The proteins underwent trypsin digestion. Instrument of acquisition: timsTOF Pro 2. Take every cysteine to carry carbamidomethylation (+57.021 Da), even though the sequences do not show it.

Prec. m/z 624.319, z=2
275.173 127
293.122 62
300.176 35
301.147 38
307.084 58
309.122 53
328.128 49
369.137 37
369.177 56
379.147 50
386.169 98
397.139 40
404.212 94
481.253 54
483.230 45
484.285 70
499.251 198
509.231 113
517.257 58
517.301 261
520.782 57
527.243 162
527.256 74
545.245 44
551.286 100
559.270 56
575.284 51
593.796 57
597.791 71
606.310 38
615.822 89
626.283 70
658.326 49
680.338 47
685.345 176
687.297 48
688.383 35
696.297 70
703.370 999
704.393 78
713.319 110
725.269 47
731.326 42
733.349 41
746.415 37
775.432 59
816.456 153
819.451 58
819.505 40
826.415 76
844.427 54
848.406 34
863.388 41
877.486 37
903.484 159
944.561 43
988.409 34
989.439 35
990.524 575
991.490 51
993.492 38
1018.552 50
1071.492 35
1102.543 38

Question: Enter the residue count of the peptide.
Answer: 10 residues in total.

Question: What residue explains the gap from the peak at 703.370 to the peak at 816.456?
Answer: Subtraction gives 113.086, which matches the residue mass of leucine or isoleucine (L/I) (113.084).

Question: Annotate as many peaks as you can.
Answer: 275.17 [y2], 404.21 [y3], 517.30 [y4], 527.24 [b5-H2O], 551.29 [y9-NH3 2+], 703.37 [y5], 713.32 [b6-H2O], 731.33 [b6], 816.46 [y6], 826.42 [b7-H2O], 844.43 [b7], 903.48 [y7], 990.52 [y8]

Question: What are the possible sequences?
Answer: EQSSLWIEQK - 0.99

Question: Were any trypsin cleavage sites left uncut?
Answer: None present.

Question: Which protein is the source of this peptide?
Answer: (thale cress) hypothetical protein (At5g49210, A0A7G2FHW9), residues 170 to 179 (not unique: other genes encoding it, 2).